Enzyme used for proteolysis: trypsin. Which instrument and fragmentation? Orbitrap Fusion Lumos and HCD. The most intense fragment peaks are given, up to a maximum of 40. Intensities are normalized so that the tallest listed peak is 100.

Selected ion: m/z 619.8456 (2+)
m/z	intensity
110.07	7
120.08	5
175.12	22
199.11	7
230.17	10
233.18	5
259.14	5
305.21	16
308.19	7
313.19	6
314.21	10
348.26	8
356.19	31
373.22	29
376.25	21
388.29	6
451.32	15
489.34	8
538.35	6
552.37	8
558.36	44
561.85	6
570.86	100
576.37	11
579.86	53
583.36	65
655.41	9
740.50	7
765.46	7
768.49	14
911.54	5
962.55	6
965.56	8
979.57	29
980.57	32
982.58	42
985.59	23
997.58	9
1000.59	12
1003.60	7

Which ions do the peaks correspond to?
175.12 is y1 +R, 373.22 is y3 +PT, 583.36 is y5 +PL, 376.25 is b1 +[+304.2071]-A, 489.34 is b2 +L, 259.14 is y2-NH3, 356.19 is y3-NH3, 765.46 is y7-H3PO4, 558.36 is b3-H3PO4, 655.41 is b4-H3PO4, 768.49 is b5-H3PO4, 348.26 is a1, 570.86 is precursor-H3PO4^2, 199.11 is internal PT, 305.21 is whole tag

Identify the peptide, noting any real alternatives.
[+304.2071]-ALS[+79.9663]PLPTR 0.99